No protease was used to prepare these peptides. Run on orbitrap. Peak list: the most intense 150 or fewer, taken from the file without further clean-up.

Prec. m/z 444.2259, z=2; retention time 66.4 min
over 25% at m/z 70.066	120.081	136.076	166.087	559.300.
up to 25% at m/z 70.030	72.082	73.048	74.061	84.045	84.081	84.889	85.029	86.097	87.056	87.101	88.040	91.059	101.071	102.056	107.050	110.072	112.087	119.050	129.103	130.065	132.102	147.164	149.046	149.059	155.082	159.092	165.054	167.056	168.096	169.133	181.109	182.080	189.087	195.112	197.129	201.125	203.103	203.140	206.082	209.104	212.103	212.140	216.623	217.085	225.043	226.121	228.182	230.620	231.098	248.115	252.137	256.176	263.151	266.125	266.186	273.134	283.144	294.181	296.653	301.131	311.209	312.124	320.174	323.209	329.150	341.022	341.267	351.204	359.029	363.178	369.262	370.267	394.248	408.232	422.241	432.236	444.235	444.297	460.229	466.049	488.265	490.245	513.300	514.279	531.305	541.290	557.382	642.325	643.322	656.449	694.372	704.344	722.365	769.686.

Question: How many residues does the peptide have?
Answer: A total of 8 residues.

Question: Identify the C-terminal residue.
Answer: It is phenylalanine (F).

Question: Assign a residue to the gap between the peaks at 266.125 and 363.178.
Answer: The spacing comes out at 97.053. That corresponds to proline (P), residue mass 97.053.

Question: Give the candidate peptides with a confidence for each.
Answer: HAGPPVYF
Confidence: 99%

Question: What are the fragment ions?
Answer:
m/z 136.076: immonium Y
m/z 70.066: immonium P
m/z 559.300: b6
m/z 166.087: y1
m/z 120.081: immonium F
m/z 531.305: a6
m/z 329.150: y2
m/z 363.178: b4
m/z 209.104: b2
m/z 110.072: immonium H
m/z 72.082: immonium V
m/z 541.290: b6-H2O
m/z 722.365: b7
m/z 266.125: b3
m/z 294.181: int. PPV
m/z 694.372: a7
m/z 252.137: int. GPP
m/z 230.620: b5++
m/z 351.204: int. GPPV
m/z 155.082: int. GP
m/z 248.115: b3-H2O
m/z 181.109: a2
m/z 460.229: b5
m/z 432.236: a5
m/z 197.129: int. PV
m/z 169.133: int. PV-CO
m/z 226.121: int. AGP
m/z 195.112: int. PP

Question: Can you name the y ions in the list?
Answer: y1 and y2.